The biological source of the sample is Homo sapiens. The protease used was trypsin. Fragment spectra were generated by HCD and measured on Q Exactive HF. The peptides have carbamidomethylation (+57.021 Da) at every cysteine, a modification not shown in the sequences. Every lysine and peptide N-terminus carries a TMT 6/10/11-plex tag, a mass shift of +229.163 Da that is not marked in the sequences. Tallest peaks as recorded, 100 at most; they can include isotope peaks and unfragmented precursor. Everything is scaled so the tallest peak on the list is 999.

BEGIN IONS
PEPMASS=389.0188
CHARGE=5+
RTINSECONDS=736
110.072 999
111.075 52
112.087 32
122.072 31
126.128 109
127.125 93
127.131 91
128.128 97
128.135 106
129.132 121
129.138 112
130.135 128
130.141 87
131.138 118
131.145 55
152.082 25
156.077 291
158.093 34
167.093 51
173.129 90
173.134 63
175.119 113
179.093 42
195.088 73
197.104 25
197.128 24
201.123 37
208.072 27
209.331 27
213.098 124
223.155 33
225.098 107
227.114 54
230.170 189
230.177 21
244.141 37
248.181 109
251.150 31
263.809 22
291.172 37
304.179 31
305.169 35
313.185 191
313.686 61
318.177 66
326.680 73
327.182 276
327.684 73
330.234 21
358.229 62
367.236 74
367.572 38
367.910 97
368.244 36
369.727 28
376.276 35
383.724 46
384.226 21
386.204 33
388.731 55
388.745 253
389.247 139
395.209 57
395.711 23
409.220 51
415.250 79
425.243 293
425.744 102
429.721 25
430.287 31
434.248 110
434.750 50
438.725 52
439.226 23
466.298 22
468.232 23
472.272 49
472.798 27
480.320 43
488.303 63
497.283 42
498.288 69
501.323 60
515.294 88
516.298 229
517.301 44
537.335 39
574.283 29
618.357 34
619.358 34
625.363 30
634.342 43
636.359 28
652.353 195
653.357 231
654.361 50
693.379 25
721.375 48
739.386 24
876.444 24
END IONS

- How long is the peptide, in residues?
  The peptide has 16 residues.

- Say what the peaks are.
  156.077 → y1 +H
213.098 → y2 +G
409.220 → y4 +PV
652.353 → y6 +SR
326.680 → y6^2+
395.209 → y7^2+ +H
263.809 → y7^3+
876.444 → y8 +S
438.725 → y8^2+
358.229 → b1 +Q
415.250 → b2 +G
516.298 → b3 +T
653.357 → b4 +H
327.182 → b4^2+
383.724 → b5^2+ +I
434.248 → b6^2+ +T
195.088 → y2-H2O
634.342 → y6-H2O
386.204 → y7-H2O^2+
429.721 → y8-H2O^2+
498.288 → b3-H2O
318.177 → b4-H2O^2+
425.243 → b6-H2O^2+
636.359 → b10-H2O^2+
330.234 → a1
488.303 → a3
625.363 → a4
173.129 → TV-CO internal
197.104 → SH-CO internal
197.128 → PV internal
201.123 → TV internal
223.155 → HI-CO internal
225.098 → SH internal
244.141 → SR internal
251.150 → HI internal
468.232 → SHSR internal
110.072 → H immonium
112.087 → R-NH3 immonium
230.170 → intact tag
126.128 → tag reporter
127.125 → tag reporter
127.131 → tag reporter
128.128 → tag reporter
128.135 → tag reporter
129.132 → tag reporter
129.138 → tag reporter
130.135 → tag reporter
130.141 → tag reporter
131.138 → tag reporter
131.145 → tag reporter
111.075 → H immonium M+1
327.684 → b4^2+ M+1
384.226 → b5^2+ M+1
395.711 → y7^2+ M+1
425.744 → b6-H2O^2+ M+1
434.750 → b6^2+ M+1
439.226 → y8^2+ M+1
517.301 → b3 M+1
654.361 → b4 M+1

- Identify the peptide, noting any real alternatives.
  QGTHITVVSHSRPVGH
Probability: 99%

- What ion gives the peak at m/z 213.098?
  The ion observed at m/z 213.098 is y2. It represents the last 2 residues (GH), charge 1+.

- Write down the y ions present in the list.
  y1, y2, y4, y6, y7 and y8.